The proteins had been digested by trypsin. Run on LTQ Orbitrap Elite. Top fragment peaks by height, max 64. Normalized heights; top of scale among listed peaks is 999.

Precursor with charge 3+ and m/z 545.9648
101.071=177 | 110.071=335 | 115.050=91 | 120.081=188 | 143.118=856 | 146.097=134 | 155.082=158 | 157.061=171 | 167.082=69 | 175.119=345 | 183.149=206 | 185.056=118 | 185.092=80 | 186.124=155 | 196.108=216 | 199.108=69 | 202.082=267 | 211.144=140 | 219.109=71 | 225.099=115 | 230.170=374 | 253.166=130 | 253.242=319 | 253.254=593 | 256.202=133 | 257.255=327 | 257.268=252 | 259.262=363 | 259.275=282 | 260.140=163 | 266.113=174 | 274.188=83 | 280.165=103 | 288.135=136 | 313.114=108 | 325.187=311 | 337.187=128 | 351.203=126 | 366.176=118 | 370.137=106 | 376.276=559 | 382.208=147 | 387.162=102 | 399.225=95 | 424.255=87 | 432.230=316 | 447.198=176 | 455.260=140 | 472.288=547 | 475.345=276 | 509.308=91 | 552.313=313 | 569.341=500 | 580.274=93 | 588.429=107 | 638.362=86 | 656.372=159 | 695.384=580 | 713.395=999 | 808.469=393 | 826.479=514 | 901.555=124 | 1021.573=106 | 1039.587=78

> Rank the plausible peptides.
#1 SNQGPLNVLGSPPTVR | confident

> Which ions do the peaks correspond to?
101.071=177 imm. Q | 110.071=335 ? | 115.050=91 ? | 120.081=188 ? | 143.118=856 ? | 146.097=134 ? | 155.082=158 ? | 157.061=171 ? | 167.082=69 ? | 175.119=345 y1 | 183.149=206 ? | 185.056=118 b2-NH3 | 185.092=80 ? | 186.124=155 ? | 196.108=216 ? | 199.108=69 ? | 202.082=267 b2 | 211.144=140 ? | 219.109=71 ? | 225.099=115 ? | 230.170=374 ? | 253.166=130 ? | 253.242=319 ? | 253.254=593 ? | 256.202=133 ? | 257.255=327 ? | 257.268=252 ? | 259.262=363 ? | 259.275=282 ? | 260.140=163 ? | 266.113=174 ? | 274.188=83 y2 | 280.165=103 ? | 288.135=136 ? | 313.114=108 b3-NH3 | 325.187=311 internal PLN | 337.187=128 ? | 351.203=126 ? | 366.176=118 ? | 370.137=106 b4-NH3 | 376.276=559 ? | 382.208=147 internal GPLN | 387.162=102 b4 | 399.225=95 ? | 424.255=87 internal PLNV | 432.230=316 ? | 447.198=176 ? | 455.260=140 y4-NH3 | 472.288=547 y4 | 475.345=276 ? | 509.308=91 ? | 552.313=313 y5-NH3 | 569.341=500 y5 | 580.274=93 b6-NH3 | 588.429=107 ? | 638.362=86 y6-H2O | 656.372=159 y6 | 695.384=580 y7-H2O | 713.395=999 y7 | 808.469=393 y8-H2O | 826.479=514 y8 | 901.555=124 ? | 1021.573=106 y10-H2O | 1039.587=78 y10

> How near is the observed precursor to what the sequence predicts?
Theory gives m/z 545.9653; the error is then -0.9 ppm.

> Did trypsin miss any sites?
Zero missed sites.

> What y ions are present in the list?
y1, y2, y4, y5, y6, y7, y8 and y10.

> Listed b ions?
b2 and b4.